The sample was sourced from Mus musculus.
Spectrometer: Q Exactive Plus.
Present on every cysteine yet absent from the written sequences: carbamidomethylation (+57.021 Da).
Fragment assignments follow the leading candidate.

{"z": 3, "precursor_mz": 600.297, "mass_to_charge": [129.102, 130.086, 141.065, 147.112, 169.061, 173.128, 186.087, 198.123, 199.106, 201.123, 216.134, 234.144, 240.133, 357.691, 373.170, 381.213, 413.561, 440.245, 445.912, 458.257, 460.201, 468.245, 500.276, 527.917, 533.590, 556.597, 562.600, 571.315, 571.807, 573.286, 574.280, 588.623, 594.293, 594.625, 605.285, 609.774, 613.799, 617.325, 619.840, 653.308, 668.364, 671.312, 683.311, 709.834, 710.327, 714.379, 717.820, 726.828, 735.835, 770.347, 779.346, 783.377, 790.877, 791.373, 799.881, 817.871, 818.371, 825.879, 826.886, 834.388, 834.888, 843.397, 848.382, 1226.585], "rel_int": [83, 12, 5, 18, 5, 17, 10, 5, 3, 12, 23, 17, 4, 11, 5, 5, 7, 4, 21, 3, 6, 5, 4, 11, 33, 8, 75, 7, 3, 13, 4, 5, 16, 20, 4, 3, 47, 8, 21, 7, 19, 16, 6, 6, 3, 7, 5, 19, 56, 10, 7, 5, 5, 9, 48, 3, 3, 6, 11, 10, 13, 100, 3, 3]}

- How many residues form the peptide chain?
  The peptide is 15 residues long.

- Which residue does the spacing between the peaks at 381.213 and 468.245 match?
  Difference 87.032, in line with serine (S) (residue mass 87.032).

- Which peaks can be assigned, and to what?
  y1 +K = 147.112 | y2 +S = 234.144 | y3 +F = 381.213 | y4 +S = 468.245 | y10 = 1226.585 | y10²⁺ = 613.799 | y11²⁺ +D = 671.312 | y12²⁺ +E = 735.835 | y13²⁺ +K = 799.881 | y13³⁺ = 533.590 | y14²⁺ +S = 843.397 | y14³⁺ = 562.600 | b2 +IS = 201.123 | b4 +KE = 458.257 | b5 +D = 573.286 | b12²⁺ = 709.834 | b13²⁺ +F = 783.377 | b14²⁺ +S = 826.886 | y1-H2O = 129.102 | y1-NH3 = 130.086 | y2-H2O = 216.134 | y10-NH3²⁺ = 605.285 | y12-H2O²⁺ = 726.828 | y13-H2O²⁺ = 790.877 | y13-NH3²⁺ = 791.373 | y14-H2O²⁺ = 834.388 | y14-NH3²⁺ = 834.888 | b4-H2O = 440.245 | b14-NH3²⁺ = 818.371 | a2 = 173.128 | precursor-H2O³⁺ = 594.293 | precursor-NH3³⁺ = 594.625 | internal NA = 186.087 | internal KED = 373.170 | internal SKED = 460.201 | internal CRKE = 574.280 | b12²⁺ iso1 = 710.327

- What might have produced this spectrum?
  ISKEDCRKENASFSK [confident]